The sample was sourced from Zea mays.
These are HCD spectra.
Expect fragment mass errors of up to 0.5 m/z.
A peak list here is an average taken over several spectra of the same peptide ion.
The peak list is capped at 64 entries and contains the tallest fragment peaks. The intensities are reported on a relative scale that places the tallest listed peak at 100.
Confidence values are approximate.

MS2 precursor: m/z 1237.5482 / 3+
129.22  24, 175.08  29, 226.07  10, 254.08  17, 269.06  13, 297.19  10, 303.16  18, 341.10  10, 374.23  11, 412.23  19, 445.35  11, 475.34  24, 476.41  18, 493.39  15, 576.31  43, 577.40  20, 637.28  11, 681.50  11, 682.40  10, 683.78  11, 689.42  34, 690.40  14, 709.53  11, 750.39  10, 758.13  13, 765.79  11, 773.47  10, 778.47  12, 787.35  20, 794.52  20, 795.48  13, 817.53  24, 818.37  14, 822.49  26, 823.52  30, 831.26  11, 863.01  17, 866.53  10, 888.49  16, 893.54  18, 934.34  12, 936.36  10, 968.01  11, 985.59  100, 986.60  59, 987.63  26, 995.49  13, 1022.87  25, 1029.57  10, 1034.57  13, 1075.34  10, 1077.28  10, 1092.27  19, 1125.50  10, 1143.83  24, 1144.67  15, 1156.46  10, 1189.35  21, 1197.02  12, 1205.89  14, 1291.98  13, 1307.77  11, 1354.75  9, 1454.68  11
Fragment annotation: [(129.22, "a1"), (175.08, "y1"), (254.08, "b2"), (303.16, "y2"), (341.10, "b3"), (374.23, "y3"), (412.23, "b4"), (475.34, "y4"), (493.39, "y9(2+)"), (576.31, "y5"), (577.40, "y5 iso1"), (689.42, "y6"), (690.40, "y6 iso1"), (709.53, "b7"), (794.52, "a8"), (817.53, "y7"), (818.37, "y7 iso1"), (822.49, "b8"), (888.49, "y8"), (893.54, "b9"), (985.59, "y9"), (986.60, "y9 iso1"), (1354.75, "b26-H2O(2+)"), (1454.68, "b14")]
Plausible peptides: {"RPSAPTVIAETDDTANDTN[Deamidated]GEDS[Phospho]EGTPAQLTTAQR": "85%", "RPSAPTVIAETDDTAN[Deamidated]DTNGEDS[Phospho]EGTPAQLTTAQR": "15%"}
Positional isomers that this scan does not fully resolve.
PTMs: deamidation on N19 and phosphorylation on S23 | Calculated monoisotopic mass: 3709.6228 Da | Bonds covered: 16 of 34